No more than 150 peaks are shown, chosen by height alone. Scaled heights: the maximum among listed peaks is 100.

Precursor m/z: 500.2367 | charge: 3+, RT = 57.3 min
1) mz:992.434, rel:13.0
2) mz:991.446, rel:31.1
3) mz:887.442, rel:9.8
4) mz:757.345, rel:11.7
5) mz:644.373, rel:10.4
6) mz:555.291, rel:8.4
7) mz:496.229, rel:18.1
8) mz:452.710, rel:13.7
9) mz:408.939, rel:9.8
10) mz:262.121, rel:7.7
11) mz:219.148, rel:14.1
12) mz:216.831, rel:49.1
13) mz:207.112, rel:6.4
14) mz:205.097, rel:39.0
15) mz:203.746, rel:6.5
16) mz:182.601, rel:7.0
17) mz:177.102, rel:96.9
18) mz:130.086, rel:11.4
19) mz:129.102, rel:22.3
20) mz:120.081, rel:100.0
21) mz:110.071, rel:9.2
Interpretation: GFGFVSFDSHEAAK
Est. probability: 90%
Modifications: none
Molecular formula: C69H95N17O21
Explained intensity: 75%
Cleavages seen: 6 of 13
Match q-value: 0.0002
Protein: Polyadenylate-binding protein 5 (Pabpc4l, G5E8X2)
Protein positions: 231-244
Organism: Mus musculus
Measured neutral mass: 1497.688 Da
Order not shown by the fragments: G1-F2, F4-V5, D8-S9, H10-K14
Fragment ions: y5 (555.291), y7 (757.345), y8²⁺ (452.710), y9 (991.446), y9²⁺ (496.229), b2 (205.097), b3 (262.121), y1-H2O (129.102), y1-NH3 (130.086), a2 (177.102), imm H (110.071), imm F (120.081)

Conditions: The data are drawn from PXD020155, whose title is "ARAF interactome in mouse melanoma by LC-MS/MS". Organism(s): Mus musculus. Conditions of this sample: strain: NRAS-mutated mouse melanoma cells; material: cultured melanoma cells; medium: HAM F-12 with 10% fetal bovine serum; extract: anti-ARAF immunoprecipitation, on-bead tryptic digest. Digestion of the proteins employed trypsin. Note that the data were acquired on Q Exactive HF-X with HCD fragmentation.